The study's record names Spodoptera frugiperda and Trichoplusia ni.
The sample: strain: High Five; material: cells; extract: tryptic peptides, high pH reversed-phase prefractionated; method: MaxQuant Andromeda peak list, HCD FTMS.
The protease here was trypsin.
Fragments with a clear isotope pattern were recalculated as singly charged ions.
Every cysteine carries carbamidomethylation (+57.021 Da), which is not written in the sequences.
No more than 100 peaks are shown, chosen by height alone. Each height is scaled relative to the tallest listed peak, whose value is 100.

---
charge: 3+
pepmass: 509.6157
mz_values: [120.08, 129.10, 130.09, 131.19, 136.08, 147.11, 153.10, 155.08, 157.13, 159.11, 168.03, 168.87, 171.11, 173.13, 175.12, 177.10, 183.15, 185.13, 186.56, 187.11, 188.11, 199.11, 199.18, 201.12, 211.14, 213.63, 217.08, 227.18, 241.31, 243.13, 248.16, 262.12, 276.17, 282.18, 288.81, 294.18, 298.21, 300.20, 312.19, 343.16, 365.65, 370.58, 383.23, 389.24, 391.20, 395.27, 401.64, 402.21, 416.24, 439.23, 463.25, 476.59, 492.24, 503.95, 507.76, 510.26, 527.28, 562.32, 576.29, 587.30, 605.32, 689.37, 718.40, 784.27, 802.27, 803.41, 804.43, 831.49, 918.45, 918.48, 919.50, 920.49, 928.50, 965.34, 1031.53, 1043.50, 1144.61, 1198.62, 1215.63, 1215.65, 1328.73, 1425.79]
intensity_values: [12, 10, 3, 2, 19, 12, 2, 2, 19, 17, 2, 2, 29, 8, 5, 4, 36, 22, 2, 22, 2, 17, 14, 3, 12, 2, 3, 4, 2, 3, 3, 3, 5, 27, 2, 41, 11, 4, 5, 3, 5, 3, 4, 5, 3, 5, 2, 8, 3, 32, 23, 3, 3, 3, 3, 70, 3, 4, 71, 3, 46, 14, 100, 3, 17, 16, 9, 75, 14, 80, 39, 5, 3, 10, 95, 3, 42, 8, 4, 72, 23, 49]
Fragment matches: 175.12 = y1 +R | 276.17 = y2 +T | 439.23 = y3 +Y | 576.29 = y4 +H | 689.37 = y5 +I | 803.41 = y6 +N | 402.21 = y6++ | 918.45 = y7 +N(+0.98) | 1031.53 = y8 +I | 1144.61 = y9 +L | 1215.65 = y10 +A | 1328.73 = y11 +I | 1425.79 = y12 +P | 199.11 = b2 +TP | 312.19 = b3 +I | 383.23 = b4 +A | 1198.62 = y10-NH3 | 294.18 = b3-H2O | 171.11 = a2 | 157.13 = int. IA-CO | 183.15 = int. PI-CO | 185.13 = int. IA | 199.18 = int. LI-CO | 211.14 = int. PI | 227.18 = int. LI | 282.18 = int. PIA | 298.21 = int. IAL | 343.16 = int. IN(+0.98)N | 395.27 = int. PIAL | 136.08 = imm. Y
Best match: TPIALIN(+0.98)NIHYTR
Probability correct: 0.99
Runners-up: none found
PTMs: deamidation on N7
Monoisotopic mass: 1525.8253 Da
Precursor mass error: -0.0 ppm
Share of listed intensity explained: 52%
Bond coverage: 12 of 12
Precursor neutral mass: 1525.825 Da
Order taken from the database: none